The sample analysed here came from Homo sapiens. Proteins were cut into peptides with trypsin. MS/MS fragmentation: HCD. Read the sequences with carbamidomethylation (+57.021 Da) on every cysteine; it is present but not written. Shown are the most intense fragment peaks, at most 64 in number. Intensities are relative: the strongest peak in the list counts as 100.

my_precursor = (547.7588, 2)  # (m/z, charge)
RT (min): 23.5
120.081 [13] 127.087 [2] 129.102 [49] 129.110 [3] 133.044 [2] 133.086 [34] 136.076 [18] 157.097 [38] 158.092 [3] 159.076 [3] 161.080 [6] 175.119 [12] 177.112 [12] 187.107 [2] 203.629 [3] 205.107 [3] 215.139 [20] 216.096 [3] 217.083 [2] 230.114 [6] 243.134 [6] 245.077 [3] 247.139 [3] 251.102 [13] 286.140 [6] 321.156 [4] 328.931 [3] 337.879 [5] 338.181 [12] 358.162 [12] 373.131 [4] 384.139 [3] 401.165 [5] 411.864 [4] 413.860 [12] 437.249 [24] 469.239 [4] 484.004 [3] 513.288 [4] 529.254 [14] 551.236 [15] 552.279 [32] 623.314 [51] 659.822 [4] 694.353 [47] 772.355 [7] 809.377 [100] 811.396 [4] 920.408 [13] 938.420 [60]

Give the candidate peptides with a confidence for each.
1. [+43.0058]-LEDAADVYR, near certain

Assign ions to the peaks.
129.102 → a1
136.076 → imm Y
157.097 → b1
158.092 → y1-NH3
175.119 → y1
217.083 → int ED-CO
245.077 → int ED
286.140 → b2
321.156 → y2-NH3
338.181 → y2
401.165 → b3
437.249 → y3
552.279 → y4
623.314 → y5
694.353 → y6
809.377 → y7
920.408 → b8
938.420 → y8

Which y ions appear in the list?
y1, y2, y3, y4, y5, y6, y7 and y8.